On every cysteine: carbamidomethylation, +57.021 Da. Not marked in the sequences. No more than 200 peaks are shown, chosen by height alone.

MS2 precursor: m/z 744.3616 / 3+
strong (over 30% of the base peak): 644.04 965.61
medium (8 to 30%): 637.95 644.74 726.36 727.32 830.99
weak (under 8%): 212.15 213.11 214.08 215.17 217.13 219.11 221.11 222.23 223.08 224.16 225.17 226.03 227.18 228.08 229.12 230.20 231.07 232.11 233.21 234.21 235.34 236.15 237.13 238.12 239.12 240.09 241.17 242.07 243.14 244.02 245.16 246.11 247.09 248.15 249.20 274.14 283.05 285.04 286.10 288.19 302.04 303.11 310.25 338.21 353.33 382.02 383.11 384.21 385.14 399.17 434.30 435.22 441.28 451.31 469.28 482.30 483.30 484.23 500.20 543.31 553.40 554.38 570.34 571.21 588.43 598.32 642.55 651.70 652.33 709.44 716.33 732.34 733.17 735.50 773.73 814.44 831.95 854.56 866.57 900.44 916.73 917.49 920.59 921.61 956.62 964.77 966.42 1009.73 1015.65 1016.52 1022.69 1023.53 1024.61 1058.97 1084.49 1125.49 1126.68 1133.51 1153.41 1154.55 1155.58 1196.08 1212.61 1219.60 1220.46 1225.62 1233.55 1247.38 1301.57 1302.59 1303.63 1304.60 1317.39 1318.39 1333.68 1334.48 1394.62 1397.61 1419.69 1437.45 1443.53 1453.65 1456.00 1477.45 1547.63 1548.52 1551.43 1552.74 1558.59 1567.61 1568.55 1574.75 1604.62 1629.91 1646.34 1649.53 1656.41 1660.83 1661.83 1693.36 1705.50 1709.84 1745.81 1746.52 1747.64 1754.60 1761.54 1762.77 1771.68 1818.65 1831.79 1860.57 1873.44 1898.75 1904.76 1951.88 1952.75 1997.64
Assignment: WDPTANEDPEWILVEK[Label:13C(6)15N(2)]DR[Label:13C(6)15N(4)]
Chance of being right: 0.99
PTMs: a heavy SILAC label on K16 and a heavy SILAC label on R18 | Calculated mass: 2230.0661 Da | Mass error: -1.4 ppm | Cleavages seen: 6 of 17 | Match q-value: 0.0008 | Taxon: Homo sapiens | Precursor neutral mass: 2230.063 Da | Order not shown by the fragments: W1-D2, N6-E7, P9-R18
Labelled peaks: 285.04: b_2-NH3, 637.95: y_16-H2O³⁺, 644.04: y_16³⁺, 651.70: y_10²⁺, 709.44: y_11²⁺, 830.99: y_13²⁺, 866.57: y_14²⁺, 916.73: y_15²⁺, 956.62: y_16-H2O²⁺, 965.61: y_16²⁺

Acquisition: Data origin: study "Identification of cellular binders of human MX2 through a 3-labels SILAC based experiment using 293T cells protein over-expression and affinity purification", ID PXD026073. Species: Homo sapiens. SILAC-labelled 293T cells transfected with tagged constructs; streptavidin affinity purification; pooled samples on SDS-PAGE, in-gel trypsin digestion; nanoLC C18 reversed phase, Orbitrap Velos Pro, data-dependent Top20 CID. Recorded for this sample: strain: 293T; material: cell lysate; extract: streptavidin affinity purification. The sample was digested using trypsin. MS instrument: LTQ Orbitrap Velos. Fragment masses are of low resolution, good to about 0.5 m/z.